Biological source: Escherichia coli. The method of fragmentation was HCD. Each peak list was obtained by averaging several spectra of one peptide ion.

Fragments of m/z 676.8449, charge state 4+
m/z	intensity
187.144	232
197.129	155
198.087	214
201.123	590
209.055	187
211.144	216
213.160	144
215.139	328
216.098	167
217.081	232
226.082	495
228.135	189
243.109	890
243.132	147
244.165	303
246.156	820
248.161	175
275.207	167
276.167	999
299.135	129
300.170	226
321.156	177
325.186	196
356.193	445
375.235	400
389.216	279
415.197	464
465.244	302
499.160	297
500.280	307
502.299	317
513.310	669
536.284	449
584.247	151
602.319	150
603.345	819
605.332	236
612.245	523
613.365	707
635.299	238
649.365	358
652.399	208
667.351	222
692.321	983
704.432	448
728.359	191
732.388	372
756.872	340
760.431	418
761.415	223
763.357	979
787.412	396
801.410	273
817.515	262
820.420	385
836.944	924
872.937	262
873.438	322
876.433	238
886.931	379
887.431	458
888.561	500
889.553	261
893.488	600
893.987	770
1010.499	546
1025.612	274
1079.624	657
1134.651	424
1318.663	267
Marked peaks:
603.35	y5
613.37	b5
887.43	b15^2 13C
760.43	b6
886.93	b15^2
732.39	y6
756.87	b13^2
502.30	y4
500.28	b4
389.22	y3
801.41	y7-18
1318.66	b11
728.36	b12^2
602.32	b10^2
Rank 1: RIETLFTNDLDHGPYISETLRVD (0.99)
PTMs: none
Explained intensity: 19%
Species: Escherichia coli
Residues whose order the peaks leave open: R1-T4, T7-L10, P14-Y15, I16-S17, R21-D23